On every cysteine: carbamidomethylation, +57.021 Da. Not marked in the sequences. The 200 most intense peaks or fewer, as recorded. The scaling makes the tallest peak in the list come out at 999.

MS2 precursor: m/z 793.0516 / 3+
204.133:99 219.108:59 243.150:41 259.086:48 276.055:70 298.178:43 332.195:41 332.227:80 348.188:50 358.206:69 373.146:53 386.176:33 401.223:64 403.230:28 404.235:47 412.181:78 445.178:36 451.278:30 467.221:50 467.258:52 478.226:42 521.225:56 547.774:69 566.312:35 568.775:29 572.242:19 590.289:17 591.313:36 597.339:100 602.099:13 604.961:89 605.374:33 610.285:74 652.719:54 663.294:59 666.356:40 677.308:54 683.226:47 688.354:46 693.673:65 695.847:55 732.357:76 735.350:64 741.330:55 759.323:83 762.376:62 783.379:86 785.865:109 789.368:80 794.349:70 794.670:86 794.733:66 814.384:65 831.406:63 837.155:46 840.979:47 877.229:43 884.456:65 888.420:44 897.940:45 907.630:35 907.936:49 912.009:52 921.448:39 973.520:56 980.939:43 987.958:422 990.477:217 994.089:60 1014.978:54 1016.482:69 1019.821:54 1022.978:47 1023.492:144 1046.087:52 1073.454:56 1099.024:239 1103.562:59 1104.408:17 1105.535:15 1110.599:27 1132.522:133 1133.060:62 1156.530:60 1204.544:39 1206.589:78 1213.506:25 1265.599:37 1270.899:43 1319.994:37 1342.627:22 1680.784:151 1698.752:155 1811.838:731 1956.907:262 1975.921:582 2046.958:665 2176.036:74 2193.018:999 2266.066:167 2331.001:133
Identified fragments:
mz,ion
332.227,y3
597.339,y5
1204.544,y10
1698.752,y14
1811.838,y15
987.958,y16^2
2193.018,y18
1132.522,y19^2
332.195,b3
403.230,b4
1956.907,y16-H2O
348.188,internal-AYL
467.221,internal-LHSE
Proposed sequence: LAFAYLEDLHSEFDEQHGKK (probable)
Modifications: none
Molecular formula: C108H157N27O34
Explained intensity: 32%
From protein: Vesicle-trafficking protein SEC22b (Sec22b, O08547)
Species: Mus musculus
Observed mass: 2376.133 Da
Stretches of unproven order: E7-H10, S11-E15, Q16-H17, G18-K20

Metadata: In terms of species, the sample is from Mus musculus. The sample: material: sperm from caudal epididymis; time: 8 weeks old; multiplexed genotypes: Tmem232 knockout and wild type. The protease here was trypsin. MS instrument: timsTOF Pro. The peak lists were processed by MaxQuant, which moves fragments of known charge to their 1+ m/z.